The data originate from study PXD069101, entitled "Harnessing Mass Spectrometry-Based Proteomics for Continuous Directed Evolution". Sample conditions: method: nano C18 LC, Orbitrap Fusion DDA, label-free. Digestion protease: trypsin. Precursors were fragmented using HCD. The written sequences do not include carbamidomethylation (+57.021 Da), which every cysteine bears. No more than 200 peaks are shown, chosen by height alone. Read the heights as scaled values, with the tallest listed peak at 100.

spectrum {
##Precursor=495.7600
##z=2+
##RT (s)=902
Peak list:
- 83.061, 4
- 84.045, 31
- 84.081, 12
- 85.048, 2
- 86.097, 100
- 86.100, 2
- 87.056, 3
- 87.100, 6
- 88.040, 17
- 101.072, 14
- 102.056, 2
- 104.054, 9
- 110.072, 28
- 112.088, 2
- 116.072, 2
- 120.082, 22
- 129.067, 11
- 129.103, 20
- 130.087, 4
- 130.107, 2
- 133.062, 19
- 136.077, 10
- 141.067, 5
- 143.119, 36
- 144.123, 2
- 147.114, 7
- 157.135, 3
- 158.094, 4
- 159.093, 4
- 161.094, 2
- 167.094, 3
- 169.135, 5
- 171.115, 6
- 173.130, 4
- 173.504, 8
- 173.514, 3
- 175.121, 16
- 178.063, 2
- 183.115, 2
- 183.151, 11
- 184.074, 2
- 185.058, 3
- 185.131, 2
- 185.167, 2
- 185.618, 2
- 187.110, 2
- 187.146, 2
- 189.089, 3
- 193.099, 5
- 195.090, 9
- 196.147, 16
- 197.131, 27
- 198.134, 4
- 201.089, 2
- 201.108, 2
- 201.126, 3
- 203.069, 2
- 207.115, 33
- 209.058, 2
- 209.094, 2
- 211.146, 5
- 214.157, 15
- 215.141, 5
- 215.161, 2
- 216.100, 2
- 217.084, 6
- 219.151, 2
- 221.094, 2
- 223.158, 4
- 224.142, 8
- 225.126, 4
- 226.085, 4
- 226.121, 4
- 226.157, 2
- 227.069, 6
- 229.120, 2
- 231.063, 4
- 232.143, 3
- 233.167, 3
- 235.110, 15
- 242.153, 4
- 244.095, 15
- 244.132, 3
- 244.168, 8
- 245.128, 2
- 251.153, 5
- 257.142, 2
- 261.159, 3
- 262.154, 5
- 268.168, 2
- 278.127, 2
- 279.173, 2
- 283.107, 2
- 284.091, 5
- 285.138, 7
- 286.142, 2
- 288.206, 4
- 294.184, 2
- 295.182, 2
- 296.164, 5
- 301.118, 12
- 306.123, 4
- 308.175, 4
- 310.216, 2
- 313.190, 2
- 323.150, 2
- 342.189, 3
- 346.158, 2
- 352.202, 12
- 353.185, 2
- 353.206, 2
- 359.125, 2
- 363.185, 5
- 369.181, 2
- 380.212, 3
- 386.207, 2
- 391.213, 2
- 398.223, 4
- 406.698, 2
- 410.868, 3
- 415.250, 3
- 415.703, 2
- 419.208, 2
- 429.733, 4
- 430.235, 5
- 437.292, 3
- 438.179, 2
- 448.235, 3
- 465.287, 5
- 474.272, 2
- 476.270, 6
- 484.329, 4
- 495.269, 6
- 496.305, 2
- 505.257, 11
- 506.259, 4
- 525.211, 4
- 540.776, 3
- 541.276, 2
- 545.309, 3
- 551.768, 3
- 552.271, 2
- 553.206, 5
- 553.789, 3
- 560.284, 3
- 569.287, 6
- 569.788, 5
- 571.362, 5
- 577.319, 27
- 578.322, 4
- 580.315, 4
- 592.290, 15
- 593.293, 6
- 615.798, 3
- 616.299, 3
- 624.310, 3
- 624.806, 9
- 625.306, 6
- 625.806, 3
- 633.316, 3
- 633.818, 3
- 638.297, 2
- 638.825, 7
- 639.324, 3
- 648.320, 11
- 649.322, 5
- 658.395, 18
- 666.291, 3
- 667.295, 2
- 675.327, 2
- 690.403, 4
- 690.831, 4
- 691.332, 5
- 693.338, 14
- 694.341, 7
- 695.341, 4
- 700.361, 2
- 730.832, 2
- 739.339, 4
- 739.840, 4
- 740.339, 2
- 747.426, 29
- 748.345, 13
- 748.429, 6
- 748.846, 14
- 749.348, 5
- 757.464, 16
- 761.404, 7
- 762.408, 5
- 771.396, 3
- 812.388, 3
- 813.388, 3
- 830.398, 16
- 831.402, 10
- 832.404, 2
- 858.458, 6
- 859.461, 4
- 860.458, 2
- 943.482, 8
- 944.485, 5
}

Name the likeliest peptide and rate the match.
DQGITLMGR (prob. 99%)

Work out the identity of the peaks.
Imm-Q-NH3 = 84.045; Imm-Q-NH3 13C = 85.048; Imm-L/I = 86.097; Imm-L/I 13C = 87.100; a1 = 88.040; Imm-Q = 101.072; Imm-M = 104.054; Imm-R-NH3 = 112.088; y1-NH3 = 158.094; y1 = 175.121; a2 = 216.100; b2-H2O = 226.085; b2-NH3 = 227.069; y2 = 232.143; b2 = 244.095; b3-H2O = 283.107; b3-NH3 = 284.091; b3 = 301.118; y3-NH3 = 346.158; y3 = 363.185; y8-NH3^2+ = 429.733; y4 = 476.270; y5 = 577.319; y5 13C = 578.322; y6 = 690.403; y7 = 747.426; y7 13C = 748.429; y8-NH3 = 858.458; y8-NH3 13C = 859.461; y8-NH3 13C2 = 860.458

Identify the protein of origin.
Sec sixty-one protein homolog (SSH1, P38353), residues 402 to 410.

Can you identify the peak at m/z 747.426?
m/z 747.426, ion y7, the last 7 residues (GITLMGR), charge 1+.

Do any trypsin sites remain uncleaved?
None present.

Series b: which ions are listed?
b2 and b3.